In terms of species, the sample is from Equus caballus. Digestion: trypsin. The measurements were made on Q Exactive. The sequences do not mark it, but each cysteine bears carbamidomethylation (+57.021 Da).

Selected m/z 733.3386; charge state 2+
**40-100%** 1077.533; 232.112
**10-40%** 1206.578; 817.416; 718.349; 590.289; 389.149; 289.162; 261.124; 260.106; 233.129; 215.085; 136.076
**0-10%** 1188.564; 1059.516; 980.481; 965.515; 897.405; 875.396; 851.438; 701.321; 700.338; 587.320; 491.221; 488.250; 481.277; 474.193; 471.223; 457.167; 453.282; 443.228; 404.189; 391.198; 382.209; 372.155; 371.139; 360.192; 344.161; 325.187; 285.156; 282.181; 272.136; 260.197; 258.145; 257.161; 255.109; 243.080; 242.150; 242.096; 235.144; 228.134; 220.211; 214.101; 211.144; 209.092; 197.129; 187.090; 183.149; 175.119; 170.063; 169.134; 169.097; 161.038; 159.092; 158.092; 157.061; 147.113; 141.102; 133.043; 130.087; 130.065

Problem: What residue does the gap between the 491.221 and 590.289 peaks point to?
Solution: The separation is 99.068, consistent with valine (V) at residue mass 99.068.

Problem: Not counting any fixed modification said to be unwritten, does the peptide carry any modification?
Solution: No reportable modification.

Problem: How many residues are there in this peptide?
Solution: It contains 12 residues.

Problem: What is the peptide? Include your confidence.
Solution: CVEPYVQVSDNR
Assignment confidence: near certain

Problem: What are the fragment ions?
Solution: a1 133.043, immonium Y 136.076, y1-NH3 158.092, y1 175.119, internal VQ 228.134, a2 232.112, internal PY-CO 233.129, b2-H2O 242.096, b2 260.106, internal PY 261.124, y2-NH3 272.136, y2 289.162, internal PYV 360.192, b3-H2O 371.139, b3 389.149, internal YVQ 391.198, y3 404.189, y4-NH3 474.193, internal PYVQ 488.250, y4 491.221, internal PYVQV 587.320, y5 590.289, y6-H2O 700.338, y6-NH3 701.321, y6 718.349, y7 817.416, y8 980.481, y9-H2O 1059.516, y9 1077.533, y10-H2O 1188.564, y10 1206.578

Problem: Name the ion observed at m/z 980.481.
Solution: The signal at m/z 980.481 is annotated y8: the last 8 residues (YVQVSDNR), charge 1+.